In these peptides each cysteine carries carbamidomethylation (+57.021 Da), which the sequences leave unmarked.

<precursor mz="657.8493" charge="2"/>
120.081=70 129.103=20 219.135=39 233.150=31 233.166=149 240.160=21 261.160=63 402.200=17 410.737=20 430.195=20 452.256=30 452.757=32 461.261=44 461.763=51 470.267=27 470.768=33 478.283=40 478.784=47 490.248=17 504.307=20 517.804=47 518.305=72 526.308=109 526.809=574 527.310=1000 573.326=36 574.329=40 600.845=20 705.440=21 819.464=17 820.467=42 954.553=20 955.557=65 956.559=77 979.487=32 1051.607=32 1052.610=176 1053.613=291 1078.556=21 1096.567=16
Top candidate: SGEGVGPVNISVVT, toss-up
Neutral mass: 1313.684 Da
Fragment assignments:
* 219.135 = y2+
* 430.195 = b5+
* 1096.567 = b12+
* 979.487 = b11-H2O+
* 1078.556 = b12-H2O+
* 402.200 = a5+

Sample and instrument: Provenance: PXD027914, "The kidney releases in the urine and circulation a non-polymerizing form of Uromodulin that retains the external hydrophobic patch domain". The sample is from Homo sapiens. Sample conditions: method: Orbitrap Fusion Lumos, chymotrypsin digest, EThcD. Protein digestion was performed with chymotrypsin. Method used for fragmentation: HCD.